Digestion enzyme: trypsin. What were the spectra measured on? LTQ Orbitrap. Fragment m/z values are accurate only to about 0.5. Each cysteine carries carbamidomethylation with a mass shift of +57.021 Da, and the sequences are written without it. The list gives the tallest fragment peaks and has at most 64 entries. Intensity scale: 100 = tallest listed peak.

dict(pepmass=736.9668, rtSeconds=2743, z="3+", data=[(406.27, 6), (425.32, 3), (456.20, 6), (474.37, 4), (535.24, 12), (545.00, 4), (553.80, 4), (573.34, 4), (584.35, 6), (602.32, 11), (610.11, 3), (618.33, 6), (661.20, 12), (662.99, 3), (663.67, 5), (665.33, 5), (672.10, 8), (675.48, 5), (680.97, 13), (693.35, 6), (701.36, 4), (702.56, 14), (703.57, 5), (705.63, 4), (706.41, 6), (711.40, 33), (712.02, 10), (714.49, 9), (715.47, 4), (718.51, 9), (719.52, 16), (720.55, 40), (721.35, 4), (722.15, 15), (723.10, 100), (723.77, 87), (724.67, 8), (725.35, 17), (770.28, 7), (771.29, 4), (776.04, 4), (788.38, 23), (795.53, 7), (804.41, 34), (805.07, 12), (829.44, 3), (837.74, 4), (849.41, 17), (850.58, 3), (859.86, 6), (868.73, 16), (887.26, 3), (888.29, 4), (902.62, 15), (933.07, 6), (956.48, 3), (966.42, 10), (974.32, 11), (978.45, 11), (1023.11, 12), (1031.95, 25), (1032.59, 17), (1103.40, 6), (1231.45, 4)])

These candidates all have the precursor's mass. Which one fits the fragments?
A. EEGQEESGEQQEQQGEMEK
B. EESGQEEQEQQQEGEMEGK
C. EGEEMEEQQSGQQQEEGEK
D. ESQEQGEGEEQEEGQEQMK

Select D (ESQEQGEGEEQEEGQEQMK). The number of matched b and y ions is 9 for A, 0 for B, 3 for C and 20 for D.

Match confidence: 99%
Peak labels:
y6	720.55
y14(2+)	804.41
y12(2+)	711.40
b7	788.38
y7	849.41
y15(2+)	868.73
b16(2+)	902.62
y12-18(2+)	702.56
b12(2+)	680.97
y4	535.24
b18-18(2+)	1023.11
b5	602.32
b9	974.32
y8	978.45
b17(2+)	966.42
b7-18	770.28
b4-18	456.20
b5-18	584.35
y10(2+)	618.33
y16(2+)	933.07
b10	1103.40
y3	406.27
y9(2+)	553.80
y6 M+1	721.35
y13(2+)	776.04
b11	1231.45
y7(2+)	425.32
y7 M+1	850.58